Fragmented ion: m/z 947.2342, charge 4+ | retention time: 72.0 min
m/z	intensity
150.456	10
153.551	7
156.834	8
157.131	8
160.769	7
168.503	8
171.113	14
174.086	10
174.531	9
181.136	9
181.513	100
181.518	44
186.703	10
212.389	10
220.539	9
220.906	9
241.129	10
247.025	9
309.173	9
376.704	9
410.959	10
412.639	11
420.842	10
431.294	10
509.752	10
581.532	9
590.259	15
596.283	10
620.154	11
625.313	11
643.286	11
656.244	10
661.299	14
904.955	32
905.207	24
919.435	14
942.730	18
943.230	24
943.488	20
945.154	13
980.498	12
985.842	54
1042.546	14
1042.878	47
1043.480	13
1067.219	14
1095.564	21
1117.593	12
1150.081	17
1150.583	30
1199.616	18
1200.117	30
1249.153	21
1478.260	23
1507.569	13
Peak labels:
171.113,b2
590.259,b7
643.286,b8-H2O
661.299,b8
942.730,precursor-H2O 4+
985.842,y27 3+
1042.546,y29 3+
1042.878,y29 3+ isotope
1043.480,b12
1150.081,y21 2+
1150.583,y21 2+ isotope
1199.616,y22 2+
1200.117,y22 2+ isotope
1249.153,y23 2+
1478.260,y27 2+
Candidate sequences:
1. GIAGGM[+15.9949]SAGLPDFVVVNLDDLEKHFNAGEDVTLAAVK 0.60

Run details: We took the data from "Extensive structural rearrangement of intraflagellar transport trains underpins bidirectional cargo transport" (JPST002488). The material is from Chlamydomonas reinhardtii. Experimental condition: strain: CC-4422 (dhc1b-3, mt+); genotype: dhc1b-3 temperature-sensitive dynein-2 heavy chain mutant; material: cilia; treatment: 34 °C for 10 hours, in situ DSSO cross-linking; medium: Tris-acetate-phosphate (TAP); extract: DSSO cross-linked peptides, size exclusion chromatography fraction; fraction: SEC B2. The digesting enzyme was trypsin. Which instrument? Orbitrap Eclipse.